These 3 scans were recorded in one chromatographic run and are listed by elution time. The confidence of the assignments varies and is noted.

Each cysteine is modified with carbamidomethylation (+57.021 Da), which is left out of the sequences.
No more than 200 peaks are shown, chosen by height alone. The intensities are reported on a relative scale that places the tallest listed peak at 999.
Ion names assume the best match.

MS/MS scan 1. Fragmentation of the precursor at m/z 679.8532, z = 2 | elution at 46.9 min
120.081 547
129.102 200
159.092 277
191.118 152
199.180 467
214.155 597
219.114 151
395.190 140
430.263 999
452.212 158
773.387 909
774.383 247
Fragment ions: 430.263 y(4), 773.387 y(7), 129.102 y(1)-H2O, 214.155 a(2), 774.383 y(7)+i
Match: QISTGVPMDPSVK, probability 60%
Precursor neutral mass: 1357.692 Da

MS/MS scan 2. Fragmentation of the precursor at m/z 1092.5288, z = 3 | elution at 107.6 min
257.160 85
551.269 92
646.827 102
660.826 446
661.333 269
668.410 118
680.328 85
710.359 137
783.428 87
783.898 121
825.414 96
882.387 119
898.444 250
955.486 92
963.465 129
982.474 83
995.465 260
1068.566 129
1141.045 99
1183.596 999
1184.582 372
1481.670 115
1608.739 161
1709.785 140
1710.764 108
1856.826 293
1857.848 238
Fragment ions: 680.328 y(5), 882.387 y(7), 995.465 y(8), 1608.739 y(14), 1709.785 y(15), 1856.826 y(16), 668.410 b(6), 783.428 b(7), 955.486 b(9), 1068.566 b(10), 1183.596 b(11), 660.826 b(12)²⁺, 710.359 b(13)²⁺, 783.898 b(14)²⁺, 898.444 b(17)²⁺, 1141.045 b(21)²⁺, 257.160 y(2)-H2O, 825.414 b(15)-H2O²⁺, 661.333 b(12)²⁺+i
Match: RLGIIDDDGIDHVFTGAELNELSDEEFQK, probability 90%
Chemical formula: C142H219N37O52 | Theoretical neutral mass: 3274.5630 Da | Explained intensity: 76% | Precursor neutral mass: 3274.565 Da

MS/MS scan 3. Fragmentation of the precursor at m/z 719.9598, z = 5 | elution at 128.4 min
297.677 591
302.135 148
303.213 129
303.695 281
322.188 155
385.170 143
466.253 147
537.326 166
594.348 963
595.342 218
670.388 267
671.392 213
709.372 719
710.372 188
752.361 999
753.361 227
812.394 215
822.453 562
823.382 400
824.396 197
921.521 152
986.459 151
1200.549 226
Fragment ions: 303.213 y(2), 537.326 y(4), 594.348 y(5), 297.677 y(5)²⁺, 709.372 y(6), 822.453 y(7), 921.521 y(8), 322.188 b(3), 710.372 y(6)+i
Match: ALHDNFSIKEGLMTTIHAYTGDQMVLDGPHRK, probability 60%
Precursor neutral mass: 3594.763 Da

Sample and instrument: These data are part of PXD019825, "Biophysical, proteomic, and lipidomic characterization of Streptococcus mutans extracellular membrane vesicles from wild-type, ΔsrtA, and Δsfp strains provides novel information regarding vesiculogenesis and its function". Sample source (organism): Streptococcus mutans serotype C. Sample conditions: material: cytoplasmic membrane; medium: Terleckyj defined medium; genotype: sfp deletion. Protease used: trypsin. The instrument in this experiment was Q Exactive HF.